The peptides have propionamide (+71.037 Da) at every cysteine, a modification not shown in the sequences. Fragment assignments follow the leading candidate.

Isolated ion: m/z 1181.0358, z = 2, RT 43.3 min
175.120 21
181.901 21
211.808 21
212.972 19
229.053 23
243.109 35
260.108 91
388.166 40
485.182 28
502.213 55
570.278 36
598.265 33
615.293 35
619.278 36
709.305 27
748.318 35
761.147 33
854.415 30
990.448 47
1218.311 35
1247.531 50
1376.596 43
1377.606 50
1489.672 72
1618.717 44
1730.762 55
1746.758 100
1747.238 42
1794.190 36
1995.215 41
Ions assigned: y1 +R 175.120, y5 619.278, y6 +E 748.318, y8 +LE 990.448, y10 +EQ 1247.531, y11 +E 1376.596, y12 +L 1489.672, y13 +E 1618.717, y14 +Q 1746.758, b2 +MQ 260.108, b3 +Q 388.166, b4 +N 502.213, b5 +I 615.293, b4-NH3 485.182, b5-NH3 598.265, int(QN) 243.109, y11 isotope 1377.606
Peptide candidates:
1) MQQNIQELEEQLEEEES[Formyl]AR (prob. 85%)
PTMs: formylation on S17; Chemical formula: C95H153N27O41S; Theoretical neutral mass: 2360.0438 Da; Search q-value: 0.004; Species: Homo sapiens; Precursor neutral mass: 2360.057 Da

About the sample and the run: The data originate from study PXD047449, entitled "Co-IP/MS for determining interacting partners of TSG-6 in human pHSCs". Organism(s): Homo sapiens. Conditions of this sample: material: primary hepatic stellate cells; treatment: vehicle (PBS); time: 2 h; extract: anti-His tag co-immunoprecipitation. The protein sample was treated with trypsin for digestion. MS instrument: Orbitrap Fusion | fragmentation: HCD.